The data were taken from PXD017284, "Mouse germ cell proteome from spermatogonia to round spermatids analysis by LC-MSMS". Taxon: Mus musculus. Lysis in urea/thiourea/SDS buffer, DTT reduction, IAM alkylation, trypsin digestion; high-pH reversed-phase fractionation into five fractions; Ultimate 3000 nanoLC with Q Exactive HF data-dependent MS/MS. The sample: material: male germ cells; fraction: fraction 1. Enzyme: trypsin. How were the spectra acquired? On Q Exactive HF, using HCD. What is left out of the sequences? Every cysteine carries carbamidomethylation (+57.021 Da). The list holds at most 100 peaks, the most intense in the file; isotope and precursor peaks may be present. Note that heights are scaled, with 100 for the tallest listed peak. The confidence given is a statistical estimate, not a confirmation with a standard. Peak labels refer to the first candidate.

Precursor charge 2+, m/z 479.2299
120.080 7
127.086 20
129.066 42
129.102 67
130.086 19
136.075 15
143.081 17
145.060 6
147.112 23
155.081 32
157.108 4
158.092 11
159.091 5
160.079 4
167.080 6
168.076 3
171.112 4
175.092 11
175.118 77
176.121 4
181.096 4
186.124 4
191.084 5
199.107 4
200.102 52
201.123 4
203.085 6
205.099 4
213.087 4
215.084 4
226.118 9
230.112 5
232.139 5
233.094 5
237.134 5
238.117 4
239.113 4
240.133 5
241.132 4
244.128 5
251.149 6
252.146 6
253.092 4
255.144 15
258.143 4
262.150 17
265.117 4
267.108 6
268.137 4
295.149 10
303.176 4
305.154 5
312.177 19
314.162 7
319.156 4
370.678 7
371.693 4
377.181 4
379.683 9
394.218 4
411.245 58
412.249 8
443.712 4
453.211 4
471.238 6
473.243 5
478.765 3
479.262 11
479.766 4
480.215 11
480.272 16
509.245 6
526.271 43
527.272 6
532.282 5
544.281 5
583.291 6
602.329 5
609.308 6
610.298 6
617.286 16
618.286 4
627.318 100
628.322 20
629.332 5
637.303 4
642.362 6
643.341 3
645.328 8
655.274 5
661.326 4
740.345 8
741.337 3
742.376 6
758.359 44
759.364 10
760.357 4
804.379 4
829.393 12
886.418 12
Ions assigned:
627.318 y5
175.118 y1
411.245 y3
200.102 b3
758.359 y6
526.271 y4
129.066 b2
628.322 y5 iso1
312.177 y2
829.393 y7
886.418 y8
158.092 y1-NH3
759.364 y6 iso1
295.149 y2-NH3
379.683 y6^2
740.345 y6-H2O
412.249 y3 iso1
370.678 y6-H2O^2
314.162 y5^2
203.085 internal AM
610.298 y5-NH3
509.245 y4-NH3
527.272 y4 iso1
609.308 y5-H2O
237.134 internal VH
305.154 y5-H2O^2
233.094 internal MT
205.099 internal MT-CO
176.121 y1 iso1
215.084 internal MT-H2O
157.108 y1-H2O
394.218 y3-NH3
443.712 y8^2
453.211 internal TDVH
741.337 y6-NH3
Likeliest peptide: AGAMTDVHR (near certain, 99%)
Mods: none
Precursor error: -4.7 ppm
Bonds covered: 8 of 8
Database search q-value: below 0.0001
From protein: Non-structural maintenance of chromosomes element 1 homolog (Nsmce1, Q9D720)
Position in protein: 8-16